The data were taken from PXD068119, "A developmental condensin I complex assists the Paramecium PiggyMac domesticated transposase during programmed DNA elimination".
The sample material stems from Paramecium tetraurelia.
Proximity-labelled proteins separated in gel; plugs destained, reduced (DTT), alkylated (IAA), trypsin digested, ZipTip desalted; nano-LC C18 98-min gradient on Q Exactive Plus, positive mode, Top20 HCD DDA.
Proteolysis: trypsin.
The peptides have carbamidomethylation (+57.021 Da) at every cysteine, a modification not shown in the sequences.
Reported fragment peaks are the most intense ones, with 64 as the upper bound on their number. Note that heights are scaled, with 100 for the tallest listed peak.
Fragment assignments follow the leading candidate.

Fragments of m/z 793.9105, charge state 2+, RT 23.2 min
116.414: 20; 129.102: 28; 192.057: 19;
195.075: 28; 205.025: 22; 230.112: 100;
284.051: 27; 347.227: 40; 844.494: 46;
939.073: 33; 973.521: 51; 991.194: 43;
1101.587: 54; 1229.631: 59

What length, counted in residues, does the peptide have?
It has 13 residues.

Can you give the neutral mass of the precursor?
1585.806 Da, found by subtracting 1.00728 from the m/z and multiplying the difference by 2.

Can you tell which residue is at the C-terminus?
Lysine, written K.

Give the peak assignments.
- y3 +SIK, 347.227
- y7, 844.494
- y8 +E, 973.521
- y9 +Q, 1101.587
- y10 +Q, 1229.631
- b2 +TQ, 230.112
- y1-H2O, 129.102

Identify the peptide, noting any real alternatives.
TQQQQEQQLQSIK (confidence 99%)